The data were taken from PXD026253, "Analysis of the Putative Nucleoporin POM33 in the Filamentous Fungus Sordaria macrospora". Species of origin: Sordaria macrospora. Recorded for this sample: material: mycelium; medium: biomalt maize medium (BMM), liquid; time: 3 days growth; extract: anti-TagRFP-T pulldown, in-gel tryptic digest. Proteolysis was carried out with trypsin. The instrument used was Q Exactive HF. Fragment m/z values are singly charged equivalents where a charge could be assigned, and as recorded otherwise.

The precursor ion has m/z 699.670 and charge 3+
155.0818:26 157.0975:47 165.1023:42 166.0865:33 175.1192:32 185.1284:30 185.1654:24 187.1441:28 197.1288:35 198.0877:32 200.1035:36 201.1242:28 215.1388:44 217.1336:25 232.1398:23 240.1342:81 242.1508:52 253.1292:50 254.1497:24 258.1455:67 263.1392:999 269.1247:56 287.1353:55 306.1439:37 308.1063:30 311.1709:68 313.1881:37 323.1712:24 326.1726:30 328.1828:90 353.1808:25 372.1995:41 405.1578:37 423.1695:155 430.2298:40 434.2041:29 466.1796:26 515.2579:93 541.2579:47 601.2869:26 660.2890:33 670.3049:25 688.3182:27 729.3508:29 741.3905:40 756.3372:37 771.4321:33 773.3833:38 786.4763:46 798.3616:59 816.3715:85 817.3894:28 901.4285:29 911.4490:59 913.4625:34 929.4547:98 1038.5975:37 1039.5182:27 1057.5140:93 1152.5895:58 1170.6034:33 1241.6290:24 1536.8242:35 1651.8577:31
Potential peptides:
  GVTATEEQIQLAQSAFC[Carbamidomethyl]PF	confident
PTMs: carbamidomethylation on C17
Matched intensity: 68%
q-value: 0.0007
Source protein: Uncharacterized protein (SMACR_05894, A0A8S8ZXQ6)
Protein positions: 528-546
Cleavage: one end was not made by the enzyme
Residues the ladder does not order: G1-V2, A4-T5, Q13-F16
Peak labels:
ion	m/z
y1+ +F	166.0865
y2+ +P	263.1392
y3+ +C[Carbamidomethyl]	423.1695
b2+ +GV	157.0975
b3+ +T	258.1455
b5+ +AT	430.2298
b7+ +EE	688.3182
b8+ +Q	816.3715
b9+ +I	929.4547
b10+ +Q	1057.5140
b11+ +L	1170.6034
b12+ +A	1241.6290
y3-H2O+	405.1578
b3-H2O+	240.1342
b4-H2O+	311.1709
b6-H2O+	541.2579
b7-H2O+	670.3049
b8-H2O+	798.3616
b9-H2O+	911.4490
b10-H2O+	1039.5182
b11-H2O+	1152.5895
int LA	185.1284
int AQ	200.1035
int VT	201.1242
int QI	242.1508
int AQS-H2O	269.1247
int AQS	287.1353
int SAF	306.1439
int FC[Carbamidomethyl]	308.1063
int QLA	313.1881
int QSAF	434.2041